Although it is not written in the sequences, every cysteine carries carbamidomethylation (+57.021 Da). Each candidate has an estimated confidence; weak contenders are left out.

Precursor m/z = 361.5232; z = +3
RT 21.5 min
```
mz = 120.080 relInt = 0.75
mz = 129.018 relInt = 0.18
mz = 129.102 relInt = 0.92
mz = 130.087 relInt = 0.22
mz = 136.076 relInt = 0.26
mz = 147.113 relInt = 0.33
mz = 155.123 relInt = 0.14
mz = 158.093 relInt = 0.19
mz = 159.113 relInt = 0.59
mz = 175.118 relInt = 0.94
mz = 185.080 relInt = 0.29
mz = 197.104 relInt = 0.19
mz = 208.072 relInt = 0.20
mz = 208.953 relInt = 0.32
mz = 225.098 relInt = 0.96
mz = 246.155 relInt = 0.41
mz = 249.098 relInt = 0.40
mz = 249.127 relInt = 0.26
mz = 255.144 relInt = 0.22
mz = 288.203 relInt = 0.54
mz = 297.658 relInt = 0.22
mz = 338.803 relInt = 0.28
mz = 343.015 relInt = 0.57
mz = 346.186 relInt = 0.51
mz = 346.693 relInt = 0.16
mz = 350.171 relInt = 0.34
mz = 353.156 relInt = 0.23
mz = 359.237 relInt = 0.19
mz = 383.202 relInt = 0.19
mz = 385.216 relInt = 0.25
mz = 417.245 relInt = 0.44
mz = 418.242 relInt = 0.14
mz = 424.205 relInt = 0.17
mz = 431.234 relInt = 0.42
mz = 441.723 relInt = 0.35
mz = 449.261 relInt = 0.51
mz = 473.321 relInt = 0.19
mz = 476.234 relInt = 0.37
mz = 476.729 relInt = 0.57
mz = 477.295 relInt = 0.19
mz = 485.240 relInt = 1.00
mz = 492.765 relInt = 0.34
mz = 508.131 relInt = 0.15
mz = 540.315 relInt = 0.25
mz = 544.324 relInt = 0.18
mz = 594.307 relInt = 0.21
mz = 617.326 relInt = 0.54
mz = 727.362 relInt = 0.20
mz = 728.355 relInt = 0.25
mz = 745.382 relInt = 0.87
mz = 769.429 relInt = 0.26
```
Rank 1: LSHQAEELR (0.99)
Mods: none
Elemental formula: C45H75N15O16
Backbone bonds with an ion: 7 of 8
Precursor neutral mass: 1081.548 Da
Fragment assignments: y1-NH3 (158.093), y1 (175.118), y2 (288.203), internal SHQ (353.156), y3 (417.245), y7^2 (441.723), y8-H2O^2 (476.234), y8-NH3^2 (476.729), y8^2 (485.240), y5 (617.326), y6-NH3 (728.355), y6 (745.382)

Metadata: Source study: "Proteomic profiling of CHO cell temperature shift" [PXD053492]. Organism: Cricetulus griseus. Sample conditions: strain: CHO-K1 (monoclonal antibody producing); material: cells; medium: SFM-II; treatment: temperature shift to 31 °C. Protease for the digest: trypsin. Fragment spectra were generated by HCD and measured on Orbitrap Eclipse.